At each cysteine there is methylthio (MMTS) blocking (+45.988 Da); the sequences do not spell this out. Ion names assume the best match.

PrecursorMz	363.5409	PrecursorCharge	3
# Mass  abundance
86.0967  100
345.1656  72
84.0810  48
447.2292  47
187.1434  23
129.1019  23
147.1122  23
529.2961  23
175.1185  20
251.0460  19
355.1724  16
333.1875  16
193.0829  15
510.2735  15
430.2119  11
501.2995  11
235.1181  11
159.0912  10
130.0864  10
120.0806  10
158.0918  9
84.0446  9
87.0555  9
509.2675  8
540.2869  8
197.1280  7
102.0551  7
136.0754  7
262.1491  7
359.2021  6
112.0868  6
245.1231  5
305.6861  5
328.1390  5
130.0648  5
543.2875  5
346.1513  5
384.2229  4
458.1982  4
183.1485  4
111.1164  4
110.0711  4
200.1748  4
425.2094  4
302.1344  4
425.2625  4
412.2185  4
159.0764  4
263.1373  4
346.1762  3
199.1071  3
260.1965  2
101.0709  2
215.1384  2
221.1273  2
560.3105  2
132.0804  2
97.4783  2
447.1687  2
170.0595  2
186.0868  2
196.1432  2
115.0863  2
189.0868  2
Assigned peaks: 86.0967 Imm-L/I, 84.0810 Imm-K-NH3, 447.2292 y4, 529.2961 b5, 175.1185 y1, 333.1875 y3, 501.2995 a5, 158.0918 y1-NH3, 87.0555 Imm-N, 262.1491 y2, 112.0868 Imm-R-NH3, 245.1231 y2-NH3, 543.2875 y5-NH3, 200.1748 a2, 302.1344 internal VSD, 412.2185 b4-H2O, 560.3105 y5
Ranked matches:
1. KVSDVLNASR 99%
Share of listed intensity explained: 44%
From protein: ATP synthase subunit 4, mitochondrial (ATP4, P05626)
Location: 122-131
Organism: Saccharomyces cerevisiae
Precursor neutral mass: 1087.601 Da
Order not shown by the fragments: K1-V5

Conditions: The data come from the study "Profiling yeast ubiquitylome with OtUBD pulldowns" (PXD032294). Material from Saccharomyces cerevisiae was analysed. Sample details: material: whole cell lysate, affinity pulldown eluate; medium: YPD; time: mid-exponential phase. Digestion was done with trypsin. Tandem mass spectra were obtained on Q Exactive.